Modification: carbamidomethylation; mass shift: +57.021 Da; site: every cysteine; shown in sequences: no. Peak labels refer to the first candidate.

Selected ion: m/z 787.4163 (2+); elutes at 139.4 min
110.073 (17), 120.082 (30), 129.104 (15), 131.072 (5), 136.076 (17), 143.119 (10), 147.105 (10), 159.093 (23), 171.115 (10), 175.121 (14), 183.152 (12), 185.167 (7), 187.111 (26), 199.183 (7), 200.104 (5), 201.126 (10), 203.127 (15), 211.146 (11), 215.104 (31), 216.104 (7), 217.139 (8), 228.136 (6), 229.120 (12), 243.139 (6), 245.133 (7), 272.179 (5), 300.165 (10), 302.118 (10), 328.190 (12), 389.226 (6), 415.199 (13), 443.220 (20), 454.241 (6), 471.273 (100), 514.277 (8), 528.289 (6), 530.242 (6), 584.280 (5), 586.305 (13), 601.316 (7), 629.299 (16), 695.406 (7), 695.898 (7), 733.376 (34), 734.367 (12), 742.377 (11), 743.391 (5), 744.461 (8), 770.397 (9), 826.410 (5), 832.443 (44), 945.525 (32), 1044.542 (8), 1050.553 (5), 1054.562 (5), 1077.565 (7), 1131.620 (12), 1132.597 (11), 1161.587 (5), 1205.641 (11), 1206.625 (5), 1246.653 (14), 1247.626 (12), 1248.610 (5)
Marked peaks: 120.08 is immonium F | 159.09 is immonium W | 175.12 is y1 | 187.11 is a2 | 200.10 is internal AQ | 201.13 is internal ID-CO | 215.10 is b2 | 229.12 is internal ID | 302.12 is internal DW | 328.19 is b3 | 443.22 is b4 | 454.24 is y4-NH3 | 471.27 is y4 | 528.29 is internal IDWL | 586.31 is y5 | 629.30 is b5 | 733.38 is y6 | 742.38 is b6 | 832.44 is y7 | 945.53 is y8 | 1131.62 is y9 | 1246.65 is y10
Potential peptides:
1. DVIDWLVFDPAQR: very high
PTMs: none; Calculated monoisotopic mass: 1572.7936 Da; Share of listed intensity explained: 57%; Backbone bonds with an ion: 9 of 12; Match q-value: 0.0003; From protein: Nuclear pore complex protein Nup107 (NUP107, P57740); Protein positions: 673-685; Organism: Homo sapiens; Precursor neutral mass: 1572.818 Da; Order not shown by the fragments: D1-V2, P10-Q12

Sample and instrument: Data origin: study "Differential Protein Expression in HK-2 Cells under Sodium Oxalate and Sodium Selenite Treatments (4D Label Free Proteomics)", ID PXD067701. Species of origin: Homo sapiens. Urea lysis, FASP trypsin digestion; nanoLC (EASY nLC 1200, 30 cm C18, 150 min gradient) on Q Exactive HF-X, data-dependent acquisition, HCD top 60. Proteins were digested with trypsin. Fragmentation by HCD.